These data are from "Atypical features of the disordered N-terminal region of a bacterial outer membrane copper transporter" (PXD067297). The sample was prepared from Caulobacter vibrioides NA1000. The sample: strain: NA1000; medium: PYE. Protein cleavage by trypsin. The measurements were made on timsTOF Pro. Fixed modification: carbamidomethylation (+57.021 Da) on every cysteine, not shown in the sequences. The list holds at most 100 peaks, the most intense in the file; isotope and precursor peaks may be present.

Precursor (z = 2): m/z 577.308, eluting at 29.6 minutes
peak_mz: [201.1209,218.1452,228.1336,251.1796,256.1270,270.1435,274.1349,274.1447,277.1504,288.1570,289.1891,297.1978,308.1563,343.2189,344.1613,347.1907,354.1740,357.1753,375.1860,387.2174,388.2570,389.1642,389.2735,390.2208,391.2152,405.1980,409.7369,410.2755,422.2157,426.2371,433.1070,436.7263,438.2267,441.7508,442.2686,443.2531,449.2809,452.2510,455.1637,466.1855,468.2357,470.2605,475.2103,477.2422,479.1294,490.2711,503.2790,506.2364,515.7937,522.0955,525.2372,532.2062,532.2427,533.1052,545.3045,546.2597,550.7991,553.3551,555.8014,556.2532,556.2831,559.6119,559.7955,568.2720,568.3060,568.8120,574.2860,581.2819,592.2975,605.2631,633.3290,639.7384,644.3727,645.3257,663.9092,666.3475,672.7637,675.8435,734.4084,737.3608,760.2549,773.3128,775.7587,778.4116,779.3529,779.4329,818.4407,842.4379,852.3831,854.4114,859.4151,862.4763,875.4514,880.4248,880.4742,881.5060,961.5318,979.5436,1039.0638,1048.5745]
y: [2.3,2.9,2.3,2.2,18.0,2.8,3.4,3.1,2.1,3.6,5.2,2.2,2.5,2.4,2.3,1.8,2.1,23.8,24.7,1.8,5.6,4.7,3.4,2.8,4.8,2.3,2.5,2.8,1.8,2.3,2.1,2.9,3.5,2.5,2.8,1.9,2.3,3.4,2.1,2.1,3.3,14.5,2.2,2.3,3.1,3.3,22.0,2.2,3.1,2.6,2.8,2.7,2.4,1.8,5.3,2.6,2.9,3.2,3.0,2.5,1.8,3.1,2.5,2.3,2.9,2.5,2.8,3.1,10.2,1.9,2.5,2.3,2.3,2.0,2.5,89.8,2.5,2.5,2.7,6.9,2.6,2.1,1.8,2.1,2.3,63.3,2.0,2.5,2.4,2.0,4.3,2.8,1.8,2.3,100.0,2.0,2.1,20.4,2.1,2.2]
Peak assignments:
201.1209 y2-NH3
218.1452 y2
256.1270 b3-H2O
270.1435 SVT-H2O internal
274.1349 b3
288.1570 SVT internal
289.1891 y3
347.1907 a4
357.1753 b4-H2O
375.1860 b4
388.2570 y4
390.2208 y7++
470.2605 b5-H2O
490.2711 y9++
503.2790 y5
568.3060 prec-H2O++
568.8120 prec-H2O++ isotope
633.3290 b6-H2O
666.3475 y6
779.4329 y7
862.4763 y8-H2O
880.4742 y8
961.5318 y9-H2O
979.5436 y9
1048.5745 y10-H2O
Possible identities:
  SSVTIYDVAAK (0.99)
Explained intensity: 68%
Backbone bonds with an ion: 8 of 10
Protein's organism: Caulobacter vibrioides
Measured neutral mass: 1152.601 Da
Order taken from the database: A10-K11